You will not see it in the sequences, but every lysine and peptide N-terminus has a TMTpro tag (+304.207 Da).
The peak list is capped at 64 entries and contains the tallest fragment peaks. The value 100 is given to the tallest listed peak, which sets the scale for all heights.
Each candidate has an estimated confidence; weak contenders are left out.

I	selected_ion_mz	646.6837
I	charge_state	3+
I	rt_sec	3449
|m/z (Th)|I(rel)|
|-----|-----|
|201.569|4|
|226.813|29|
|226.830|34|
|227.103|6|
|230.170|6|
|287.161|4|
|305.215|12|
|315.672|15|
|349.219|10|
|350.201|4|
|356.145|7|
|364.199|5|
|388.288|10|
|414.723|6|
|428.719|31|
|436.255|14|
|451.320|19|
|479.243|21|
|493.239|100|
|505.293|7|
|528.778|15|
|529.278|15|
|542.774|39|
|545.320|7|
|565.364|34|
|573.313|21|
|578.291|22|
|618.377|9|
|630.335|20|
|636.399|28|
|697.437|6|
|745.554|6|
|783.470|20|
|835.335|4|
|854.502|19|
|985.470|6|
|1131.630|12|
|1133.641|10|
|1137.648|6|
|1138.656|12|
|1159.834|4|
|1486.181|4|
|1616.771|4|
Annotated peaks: y_1 +K = 451.320 | y_2 +N = 565.364 | y_3 +A = 636.399 | y_4 +F = 783.470 | y_5 +A = 854.502 | b_1 +M = 436.255 | b_2 +H = 573.313 | b_2²⁺ = 287.161 | b_3 +G = 630.335 | b_3²⁺ = 315.672 | b_4²⁺ +P = 364.199 | b_5²⁺ +Q(deam) = 428.719 | b_6 +E = 985.470 | b_6²⁺ = 493.239 | b_7²⁺ +V = 542.774 | b_8²⁺ +A = 578.291 | a_2 = 545.320 | PQ(deam) internal = 227.103 | PQ(deam)E internal = 356.145 | intact tag = 305.215
Possible identities:
* MHGPQ(deam)EVAFANK | 99%
PTMs: deamidation on Q5
Molecular formula: C74[13C]14H138N18[15N]4O24S
Error: -1.7 ppm
Bond coverage: 11 of 11
Order taken from the database: none

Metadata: Peptides were produced with trypsin as the protease. Mass spectrometer: Orbitrap Fusion Lumos.